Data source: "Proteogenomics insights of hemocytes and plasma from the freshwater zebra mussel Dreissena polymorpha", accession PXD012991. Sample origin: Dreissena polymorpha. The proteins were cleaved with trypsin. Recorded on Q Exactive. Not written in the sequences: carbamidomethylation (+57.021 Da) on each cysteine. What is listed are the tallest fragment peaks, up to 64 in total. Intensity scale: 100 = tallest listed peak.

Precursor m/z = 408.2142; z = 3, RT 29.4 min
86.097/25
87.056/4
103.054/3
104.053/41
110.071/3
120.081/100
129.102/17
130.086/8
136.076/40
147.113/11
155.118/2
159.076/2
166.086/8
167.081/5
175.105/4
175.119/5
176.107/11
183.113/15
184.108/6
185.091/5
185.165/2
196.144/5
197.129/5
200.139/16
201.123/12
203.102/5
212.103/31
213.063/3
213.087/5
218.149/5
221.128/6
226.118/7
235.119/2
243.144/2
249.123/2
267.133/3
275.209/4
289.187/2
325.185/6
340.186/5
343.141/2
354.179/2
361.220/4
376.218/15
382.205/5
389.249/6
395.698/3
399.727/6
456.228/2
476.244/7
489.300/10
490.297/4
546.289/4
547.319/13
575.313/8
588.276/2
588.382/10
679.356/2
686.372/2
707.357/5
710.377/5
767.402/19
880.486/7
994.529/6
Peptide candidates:
  MPNIGYGTNKK - firm, 99%
Modified residues: none
Molecular formula: C53H87N15O16S
Monoisotopic mass: 1221.6176 Da
Mass error: +2.6 ppm
Intensity explained: 39%
Protein: 60S ribosomal protein L32 (DPMN_000925, A0A9D4MJ77)
Residues: 55-65
Precursor neutral mass: 1221.621 Da
Peak identities: y_1 147.113 | y_2 275.209 | y_3 389.249 | y_4 490.297 | y_5 547.319 | y_6 710.377 | y_7 767.402 | y_8 880.486 | y_9 994.529 | y_10^2 546.289 | b_3 343.141 | b_4 456.228 | y_1-H2O 129.102 | y_1-NH3 130.086 | int(PNI) 325.185 | int(PNIG) 382.205 | immonium L/I 86.097 | immonium N 87.056 | immonium M 104.053 | immonium Y 136.076